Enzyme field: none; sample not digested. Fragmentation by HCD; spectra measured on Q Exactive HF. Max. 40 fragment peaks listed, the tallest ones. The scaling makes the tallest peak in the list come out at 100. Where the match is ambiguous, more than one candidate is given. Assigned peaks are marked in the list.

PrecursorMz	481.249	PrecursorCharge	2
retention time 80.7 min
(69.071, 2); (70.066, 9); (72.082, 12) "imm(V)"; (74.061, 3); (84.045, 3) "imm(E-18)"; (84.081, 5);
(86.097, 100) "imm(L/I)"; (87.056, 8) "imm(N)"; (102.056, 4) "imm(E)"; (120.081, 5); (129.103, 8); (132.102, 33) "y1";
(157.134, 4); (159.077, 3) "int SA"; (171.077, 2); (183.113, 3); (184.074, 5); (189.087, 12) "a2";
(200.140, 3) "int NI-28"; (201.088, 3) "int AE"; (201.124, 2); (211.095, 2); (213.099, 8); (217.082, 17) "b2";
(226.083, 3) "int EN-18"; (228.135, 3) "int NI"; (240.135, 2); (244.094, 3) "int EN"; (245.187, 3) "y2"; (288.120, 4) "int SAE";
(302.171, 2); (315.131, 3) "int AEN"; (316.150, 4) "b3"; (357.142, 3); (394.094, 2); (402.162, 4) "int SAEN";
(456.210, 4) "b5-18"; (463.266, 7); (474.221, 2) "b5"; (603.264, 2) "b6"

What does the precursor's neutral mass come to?
In daltons, 960.483, from (m/z − 1.00728) × 2.

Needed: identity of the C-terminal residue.
Leucine or isoleucine, symbol L/I.

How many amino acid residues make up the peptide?
A total of 9 residues.

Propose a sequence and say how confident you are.
SEVSAENIL
Reliability: good
Could also be: SEKEENIL - speculative
The evidence is split between these peptides.